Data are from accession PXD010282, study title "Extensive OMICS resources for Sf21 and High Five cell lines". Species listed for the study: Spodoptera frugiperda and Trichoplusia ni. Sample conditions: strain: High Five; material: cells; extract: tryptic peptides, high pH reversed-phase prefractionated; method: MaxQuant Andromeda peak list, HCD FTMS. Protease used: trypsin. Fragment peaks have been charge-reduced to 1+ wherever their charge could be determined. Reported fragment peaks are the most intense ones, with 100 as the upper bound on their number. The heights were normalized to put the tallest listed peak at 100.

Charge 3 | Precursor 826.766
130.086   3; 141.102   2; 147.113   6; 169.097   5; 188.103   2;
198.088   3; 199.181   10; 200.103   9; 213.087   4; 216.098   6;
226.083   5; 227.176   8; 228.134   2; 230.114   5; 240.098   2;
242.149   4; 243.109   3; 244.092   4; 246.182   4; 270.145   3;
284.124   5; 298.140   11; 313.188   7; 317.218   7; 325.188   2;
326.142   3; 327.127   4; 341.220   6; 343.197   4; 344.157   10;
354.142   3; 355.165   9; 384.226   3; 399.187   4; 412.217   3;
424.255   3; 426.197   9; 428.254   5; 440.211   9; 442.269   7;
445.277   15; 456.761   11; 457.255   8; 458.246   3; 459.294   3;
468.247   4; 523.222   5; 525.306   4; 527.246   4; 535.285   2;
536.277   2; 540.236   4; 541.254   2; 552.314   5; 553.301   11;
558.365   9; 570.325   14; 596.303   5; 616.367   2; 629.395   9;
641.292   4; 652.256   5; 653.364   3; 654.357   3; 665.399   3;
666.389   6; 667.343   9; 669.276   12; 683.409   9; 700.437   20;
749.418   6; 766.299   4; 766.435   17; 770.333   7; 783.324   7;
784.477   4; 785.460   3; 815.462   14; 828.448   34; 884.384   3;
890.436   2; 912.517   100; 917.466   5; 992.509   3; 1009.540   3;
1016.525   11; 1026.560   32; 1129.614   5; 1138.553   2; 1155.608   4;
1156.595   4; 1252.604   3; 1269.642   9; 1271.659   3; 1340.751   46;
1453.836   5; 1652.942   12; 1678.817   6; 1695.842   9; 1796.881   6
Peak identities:
147.113: y1
246.182: y2
317.218: y3
445.277: y4
558.365: y5
629.395: y6
700.437: y7
815.462: y8
912.517: y9
456.761: y9^2+
1026.560: y10
1155.608: y11
1269.642: y12
227.176: b2
341.220: b3
442.269: b4
570.325: b5
683.409: b6
130.086: y1-NH3
428.254: y4-NH3
1009.540: y10-NH3
424.255: b4-H2O
552.314: b5-H2O
553.301: b5-NH3
665.399: b6-H2O
666.389: b6-NH3
199.181: a2
141.102: internal-PA-CO
169.097: internal-PA
188.103: internal-NT-CO
198.088: internal-NT-H2O
200.103: internal-QA
213.087: internal-PD
216.098: internal-NT
226.083: internal-NE-H2O
228.134: internal-LN
230.114: internal-TQ
242.149: internal-QI
243.109: internal-QN
244.092: internal-NE
270.145: internal-TPA
284.124: internal-PDA
298.140: internal-PAE
313.188: internal-AIQ
325.188: internal-TQI-H2O
343.197: internal-TQI
344.157: internal-NTQ
384.226: internal-AAIQ
399.187: internal-TPAE
426.197: internal-PAEQ
468.247: internal-PDAAI
596.303: internal-PDAAIQ
Match: LLNTQITPAEQNENPDAAIQAVK - confident
PTMs: none | Molecular formula: C106H176N30O38 | Theoretical neutral mass: 2477.2762 Da | Bond coverage: 17 of 22 | Measured neutral mass: 2477.276 Da | Order not fixed by the main ion series: T7-Q11